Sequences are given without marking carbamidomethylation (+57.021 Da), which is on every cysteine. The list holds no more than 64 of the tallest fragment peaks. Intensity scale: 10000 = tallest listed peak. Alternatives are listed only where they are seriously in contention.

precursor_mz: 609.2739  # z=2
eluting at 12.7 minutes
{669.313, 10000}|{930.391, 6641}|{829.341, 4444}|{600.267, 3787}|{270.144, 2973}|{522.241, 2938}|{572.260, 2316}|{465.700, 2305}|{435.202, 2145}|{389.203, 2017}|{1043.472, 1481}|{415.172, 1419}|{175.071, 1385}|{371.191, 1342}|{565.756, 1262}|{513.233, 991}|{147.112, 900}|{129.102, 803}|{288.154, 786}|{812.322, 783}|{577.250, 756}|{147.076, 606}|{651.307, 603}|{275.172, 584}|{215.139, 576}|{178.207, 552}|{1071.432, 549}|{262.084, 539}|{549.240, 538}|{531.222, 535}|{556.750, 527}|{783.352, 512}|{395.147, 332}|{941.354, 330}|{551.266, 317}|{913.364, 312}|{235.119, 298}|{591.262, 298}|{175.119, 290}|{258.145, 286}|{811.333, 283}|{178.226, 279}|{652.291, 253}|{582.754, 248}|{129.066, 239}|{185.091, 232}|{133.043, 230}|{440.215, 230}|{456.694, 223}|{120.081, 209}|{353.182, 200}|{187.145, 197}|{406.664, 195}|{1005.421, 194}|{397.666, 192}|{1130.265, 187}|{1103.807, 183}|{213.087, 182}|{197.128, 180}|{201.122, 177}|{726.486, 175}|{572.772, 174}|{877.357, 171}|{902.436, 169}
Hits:
#1 SSLTCPHCQK, probability 99%
Formula: C48H80N16O17S2 | Share of listed intensity explained: 89% | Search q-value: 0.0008 | Precursor neutral mass: 1216.533 Da | Residues the ladder does not order: none
Fragment annotation: y1-H2O+ = 129.102; immonium C(cam) = 133.043; a2+ = 147.076; y1+ = 147.112; b2+ = 175.071; LT-CO internal = 187.145; LT-H2O internal = 197.128; SL internal = 201.122; LT internal = 215.139; PH internal = 235.119; y2-NH3+ = 258.145; TC internal = 262.084; b3-H2O+ = 270.144; y2+ = 275.172; b3+ = 288.154; b4-H2O+ = 371.191; b4+ = 389.203; CPH internal = 395.147; y6-NH3++ = 406.664; y6++ = 415.172; y3+ = 435.202; y7-H2O++ = 456.694; y7++ = 465.700; y8-H2O++ = 513.233; y8++ = 522.241; b5-H2O+ = 531.222; y9-H2O++ = 556.750; y9++ = 565.756; y4+ = 572.260; precursor-H2O++ = 600.267; y5-NH3+ = 652.291; y5+ = 669.313; b7+ = 783.352; y6-NH3+ = 812.322; y6+ = 829.341; y7-NH3+ = 913.364; y7+ = 930.391; y8+ = 1043.472; b9+ = 1071.432

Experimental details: MS/MS on Orbitrap Fusion ETD, fragmentation by HCD. Source: synthetic peptides.